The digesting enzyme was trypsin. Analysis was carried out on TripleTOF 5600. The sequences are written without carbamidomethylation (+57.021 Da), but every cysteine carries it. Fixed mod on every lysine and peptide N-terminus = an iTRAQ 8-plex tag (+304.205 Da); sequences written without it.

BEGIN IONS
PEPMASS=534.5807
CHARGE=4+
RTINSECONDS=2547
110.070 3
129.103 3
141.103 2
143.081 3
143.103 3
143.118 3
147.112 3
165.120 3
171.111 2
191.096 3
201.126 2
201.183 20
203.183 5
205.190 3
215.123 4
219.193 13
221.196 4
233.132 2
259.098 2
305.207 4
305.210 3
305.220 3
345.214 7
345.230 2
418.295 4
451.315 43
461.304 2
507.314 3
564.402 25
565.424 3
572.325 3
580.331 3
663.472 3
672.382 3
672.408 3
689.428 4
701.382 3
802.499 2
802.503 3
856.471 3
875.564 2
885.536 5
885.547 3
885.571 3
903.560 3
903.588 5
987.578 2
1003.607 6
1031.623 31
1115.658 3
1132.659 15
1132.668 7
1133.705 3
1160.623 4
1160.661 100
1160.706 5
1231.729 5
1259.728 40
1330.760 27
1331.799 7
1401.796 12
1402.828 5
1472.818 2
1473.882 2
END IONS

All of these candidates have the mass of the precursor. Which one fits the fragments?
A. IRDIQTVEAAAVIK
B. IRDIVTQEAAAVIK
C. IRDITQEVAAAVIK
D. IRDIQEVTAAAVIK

Candidate C.

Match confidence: very strong
Matched peaks:
internal AA	143.081
internal VA-CO	143.118
internal VA	171.111
cleaved tag	305.210
b3++	345.214
b1+	418.295
y1+	451.315
b6-H2O++	507.314
y2+	564.402
b7-NH3++	572.325
y3+	663.472
b3-NH3+	672.408
b3+	689.428
b4+	802.503
a5+	875.564
b5-H2O+	885.547
b5+	903.560
b6+	1031.623
a7+	1132.659
b7+	1160.661
a8+	1231.729
b8+	1259.728
b9+	1330.760
b10+	1401.796
b11+	1472.818